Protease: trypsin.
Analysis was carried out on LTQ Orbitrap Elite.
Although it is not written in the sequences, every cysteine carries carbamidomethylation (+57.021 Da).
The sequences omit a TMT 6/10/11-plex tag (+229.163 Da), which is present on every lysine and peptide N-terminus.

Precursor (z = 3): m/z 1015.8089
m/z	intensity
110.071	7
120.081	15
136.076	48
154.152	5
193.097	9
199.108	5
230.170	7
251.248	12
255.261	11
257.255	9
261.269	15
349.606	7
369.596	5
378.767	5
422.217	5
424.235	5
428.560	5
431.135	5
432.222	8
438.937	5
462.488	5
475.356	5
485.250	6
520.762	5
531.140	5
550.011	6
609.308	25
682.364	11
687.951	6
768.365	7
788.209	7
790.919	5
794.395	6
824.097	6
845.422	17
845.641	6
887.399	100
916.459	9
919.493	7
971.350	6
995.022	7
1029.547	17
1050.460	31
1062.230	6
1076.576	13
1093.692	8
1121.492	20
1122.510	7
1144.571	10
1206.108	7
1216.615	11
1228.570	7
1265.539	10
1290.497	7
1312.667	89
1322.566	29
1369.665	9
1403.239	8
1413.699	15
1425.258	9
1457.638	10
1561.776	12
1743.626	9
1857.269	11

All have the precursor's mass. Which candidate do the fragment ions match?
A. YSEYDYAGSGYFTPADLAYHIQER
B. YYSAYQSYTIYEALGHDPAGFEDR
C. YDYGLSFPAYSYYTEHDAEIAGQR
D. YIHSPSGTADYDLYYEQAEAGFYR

A

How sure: 99%
Ions assigned: 432.222 [y_3]; 682.364 [y_5]; 845.422 [y_6]; 916.459 [y_7]; 1029.547 [y_8]; 1144.571 [y_9]; 1312.667 [y_11]; 1413.699 [y_12]; 609.308 [b_3]; 887.399 [b_5]; 1050.460 [b_6]; 1121.492 [b_7]; 1265.539 [b_9]; 1322.566 [b_10]; 199.108 [int(TP)]; 485.250 [int(LAYH)]; 110.071 [imm. H]; 120.081 [imm. F]; 136.076 [imm. Y]; 230.170 [cleaved tag]